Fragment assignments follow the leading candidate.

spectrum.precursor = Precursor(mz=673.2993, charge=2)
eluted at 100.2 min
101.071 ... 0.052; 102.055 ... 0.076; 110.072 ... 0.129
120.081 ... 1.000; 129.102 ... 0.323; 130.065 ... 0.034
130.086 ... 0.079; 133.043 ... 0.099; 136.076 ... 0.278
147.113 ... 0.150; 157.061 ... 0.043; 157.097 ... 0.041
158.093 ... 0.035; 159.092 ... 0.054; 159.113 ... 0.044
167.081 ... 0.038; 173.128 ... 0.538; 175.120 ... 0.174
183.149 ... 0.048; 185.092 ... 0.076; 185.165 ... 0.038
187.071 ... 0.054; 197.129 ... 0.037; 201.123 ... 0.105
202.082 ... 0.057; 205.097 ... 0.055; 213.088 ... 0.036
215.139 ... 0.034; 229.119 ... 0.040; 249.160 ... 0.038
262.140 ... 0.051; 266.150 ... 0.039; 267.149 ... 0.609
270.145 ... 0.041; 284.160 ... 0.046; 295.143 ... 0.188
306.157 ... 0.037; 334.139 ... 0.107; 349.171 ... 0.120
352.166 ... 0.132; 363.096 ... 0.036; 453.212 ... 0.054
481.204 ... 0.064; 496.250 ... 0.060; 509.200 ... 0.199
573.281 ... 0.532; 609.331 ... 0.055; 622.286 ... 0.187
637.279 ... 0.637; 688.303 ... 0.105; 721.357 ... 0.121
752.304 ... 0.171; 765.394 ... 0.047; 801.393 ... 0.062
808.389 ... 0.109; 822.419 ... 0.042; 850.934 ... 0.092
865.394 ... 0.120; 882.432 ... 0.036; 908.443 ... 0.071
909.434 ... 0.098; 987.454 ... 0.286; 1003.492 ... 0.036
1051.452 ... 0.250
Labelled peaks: 175.120 (y1 +R), 306.157 (y2 +M), 637.279 (y5 +PSM[Oxidation]), 752.304 (y6 +D), 865.394 (y7 +I), 1051.452 (y9 +GE), 295.143 (b2 +FF), 352.166 (b3 +G), 481.204 (b4 +E), 158.093 (y1-NH3), 573.281 (y5-CH4SO), 688.303 (y6-CH4SO), 801.393 (y7-CH4SO), 987.454 (y9-CH4SO), 267.149 (a2), 453.212 (a4), 334.139 (int(FGE)), 102.055 (Imm-E), 120.081 (Imm-F)
Interpretation: FFGEIDPSM[Oxidation]MR
Confidence: 85%
Other candidates: FFGEIDPSMM[Oxidation]R (confidence 15%)
Too few site-determining ions to place the modification firmly.
Modified residues: oxidation on M9
Molecular formula: C59H88N14O18S2
Monoisotopic mass: 1344.5842 Da
Precursor mass error: -0.1 ppm
Intensity explained: 54%
Cleavages seen: 7 of 10
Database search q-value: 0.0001
Source protein: Voltage-dependent calcium channel subunit alpha-2/delta-1 (Cacna2d1, O08532)
Position in protein: 874-884
Species: Mus musculus

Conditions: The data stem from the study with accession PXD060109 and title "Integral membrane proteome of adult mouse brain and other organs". The sample analysed here came from Mus musculus. Conditions of this sample: genotype: wild type; material: skeletal muscle; extract: integral membrane fraction (carbonate-extracted); time: adult. Enzyme: trypsin.